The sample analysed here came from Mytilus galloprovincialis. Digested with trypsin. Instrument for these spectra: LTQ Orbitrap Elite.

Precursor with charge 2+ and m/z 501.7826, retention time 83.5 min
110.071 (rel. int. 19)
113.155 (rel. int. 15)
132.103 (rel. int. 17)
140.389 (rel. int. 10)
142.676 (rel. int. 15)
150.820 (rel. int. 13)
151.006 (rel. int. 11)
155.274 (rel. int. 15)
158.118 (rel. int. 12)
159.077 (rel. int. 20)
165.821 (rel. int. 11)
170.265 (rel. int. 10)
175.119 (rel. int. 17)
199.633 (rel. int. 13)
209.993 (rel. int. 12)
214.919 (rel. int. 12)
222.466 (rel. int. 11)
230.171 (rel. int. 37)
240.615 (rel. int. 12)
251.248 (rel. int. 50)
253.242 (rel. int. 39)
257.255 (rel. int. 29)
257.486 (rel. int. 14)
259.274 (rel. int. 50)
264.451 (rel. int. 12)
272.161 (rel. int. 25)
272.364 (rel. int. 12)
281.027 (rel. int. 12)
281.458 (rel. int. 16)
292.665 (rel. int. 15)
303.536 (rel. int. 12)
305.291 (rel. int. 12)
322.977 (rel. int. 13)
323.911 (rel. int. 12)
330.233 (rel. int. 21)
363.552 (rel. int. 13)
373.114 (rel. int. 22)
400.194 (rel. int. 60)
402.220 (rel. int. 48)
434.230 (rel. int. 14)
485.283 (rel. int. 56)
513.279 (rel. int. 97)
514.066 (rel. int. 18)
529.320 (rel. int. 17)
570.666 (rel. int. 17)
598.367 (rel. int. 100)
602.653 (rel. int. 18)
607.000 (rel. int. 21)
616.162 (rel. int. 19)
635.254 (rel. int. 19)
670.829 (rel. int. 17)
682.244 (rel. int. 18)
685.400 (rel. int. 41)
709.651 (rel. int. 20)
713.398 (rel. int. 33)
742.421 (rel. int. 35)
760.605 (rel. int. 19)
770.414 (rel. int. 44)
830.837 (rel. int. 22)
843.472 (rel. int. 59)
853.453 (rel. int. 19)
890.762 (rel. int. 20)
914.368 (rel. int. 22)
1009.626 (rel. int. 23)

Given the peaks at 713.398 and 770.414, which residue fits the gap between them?
The step is 57.016; glycine (G) has residue mass 57.021 and matches it.

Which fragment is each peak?
132.103: y(1)
400.194: b(3)
513.279: b(4)
713.398: b(6)
770.414: b(7)
272.161: y(3)-H2O
853.453: b(8)-H2O
485.283: a(4)
685.400: a(6)
742.421: a(7)

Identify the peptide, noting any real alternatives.
* RDQLISGTI (confidence 0.98)

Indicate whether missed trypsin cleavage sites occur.
The number of missed sites is 1: after R1.

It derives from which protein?
Sperm-associated antigen 17 (MGAL_10B059837, A0A8B6EU46), residues 2302 to 2310.